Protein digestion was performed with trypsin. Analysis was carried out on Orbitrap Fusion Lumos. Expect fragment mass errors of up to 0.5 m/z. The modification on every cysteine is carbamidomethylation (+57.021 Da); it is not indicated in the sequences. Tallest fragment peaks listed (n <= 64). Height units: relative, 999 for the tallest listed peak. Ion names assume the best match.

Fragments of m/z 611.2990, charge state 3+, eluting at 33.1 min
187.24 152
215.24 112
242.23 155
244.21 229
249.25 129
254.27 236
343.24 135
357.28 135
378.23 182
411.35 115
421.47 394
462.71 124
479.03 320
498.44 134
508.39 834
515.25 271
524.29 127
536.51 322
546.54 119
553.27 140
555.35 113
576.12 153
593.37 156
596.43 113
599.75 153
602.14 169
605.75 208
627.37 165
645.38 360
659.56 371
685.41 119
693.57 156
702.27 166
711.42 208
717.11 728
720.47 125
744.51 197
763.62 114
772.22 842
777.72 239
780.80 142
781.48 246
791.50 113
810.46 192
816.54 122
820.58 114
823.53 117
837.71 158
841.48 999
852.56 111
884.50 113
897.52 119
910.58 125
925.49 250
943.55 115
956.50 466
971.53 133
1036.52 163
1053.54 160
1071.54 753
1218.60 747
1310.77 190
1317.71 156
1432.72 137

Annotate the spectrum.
{"y3": 411.35, "y4": 508.39, "y5": 645.38, "y6": 744.51, "y7": 841.48, "y7^2": 421.47, "y8": 956.50, "y8^2": 479.03, "y9": 1071.54, "y9^2": 536.51, "y10": 1218.60, "y11": 1317.71, "y11^2": 659.56, "y12": 1432.72, "y12^2": 717.11, "y13^2": 780.80, "y14^2": 837.71, "b5": 515.25, "b13^2": 711.42, "y5-H2O": 627.37, "y7-H2O": 823.53, "y9-H2O": 1053.54, "b3-H2O": 254.27, "a3": 244.21}

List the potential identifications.
GTLQDVFDDPVHPYTK
Assignment confidence: 99%